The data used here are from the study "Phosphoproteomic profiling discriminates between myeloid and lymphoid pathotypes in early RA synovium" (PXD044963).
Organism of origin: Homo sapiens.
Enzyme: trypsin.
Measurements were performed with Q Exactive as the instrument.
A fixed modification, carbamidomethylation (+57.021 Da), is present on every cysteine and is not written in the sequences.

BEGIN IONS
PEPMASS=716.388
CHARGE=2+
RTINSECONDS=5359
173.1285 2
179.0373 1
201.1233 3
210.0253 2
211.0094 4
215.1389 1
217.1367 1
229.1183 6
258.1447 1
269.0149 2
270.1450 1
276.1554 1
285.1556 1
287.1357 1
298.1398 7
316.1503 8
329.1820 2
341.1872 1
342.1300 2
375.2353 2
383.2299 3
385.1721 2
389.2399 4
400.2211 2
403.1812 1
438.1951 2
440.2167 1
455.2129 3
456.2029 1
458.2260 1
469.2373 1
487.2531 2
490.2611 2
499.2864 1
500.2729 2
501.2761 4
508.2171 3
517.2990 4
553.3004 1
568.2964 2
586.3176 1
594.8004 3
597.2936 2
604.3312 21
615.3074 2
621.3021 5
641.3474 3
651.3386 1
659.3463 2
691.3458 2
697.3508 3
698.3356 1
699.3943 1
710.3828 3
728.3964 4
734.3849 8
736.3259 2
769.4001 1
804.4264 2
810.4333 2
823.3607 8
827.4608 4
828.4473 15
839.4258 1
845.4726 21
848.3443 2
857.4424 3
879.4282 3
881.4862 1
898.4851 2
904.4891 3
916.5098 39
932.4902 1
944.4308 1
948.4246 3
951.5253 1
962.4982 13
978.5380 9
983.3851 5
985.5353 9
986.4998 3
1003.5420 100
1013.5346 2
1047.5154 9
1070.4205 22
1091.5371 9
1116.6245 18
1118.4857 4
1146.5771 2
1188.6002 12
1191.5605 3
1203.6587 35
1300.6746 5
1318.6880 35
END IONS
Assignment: IDSLSAQLSQLQ(deam)K (confident)
Modified residues: deamidation on Q12
Calculated monoisotopic mass: 1430.7617 Da
Share of listed intensity explained: 62%
Bonds covered: 10 of 12
Protein: Prelamin-A/C (LMNA, P02545)
Location: 299-311
Protein's organism: Homo sapiens
Interpreted peaks:
a2: 201.1233
b2: 229.1183
y2-H2O: 258.1447
y2: 276.1554
SAQ internal: 287.1357
b3-H2O: 298.1398
b3: 316.1503
QLS internal: 329.1820
y3: 389.2399
LSAQ internal: 400.2211
DSLS internal: 403.1812
SQLQ(deam) internal: 458.2260
y4-H2O: 499.2864
y4-NH3: 500.2729
y4: 517.2990
y5-H2O: 586.3176
y5: 604.3312
y12-NH3^2: 651.3386
b7-H2O: 697.3508
b7-NH3: 698.3356
b8-H2O: 810.4333
y7-H2O: 827.4608
b8: 828.4473
y7: 845.4726
y8: 916.5098
y9-H2O: 985.5353
y9: 1003.5420
y10: 1116.6245
y11: 1203.6587
y12-H2O: 1300.6746
y12: 1318.6880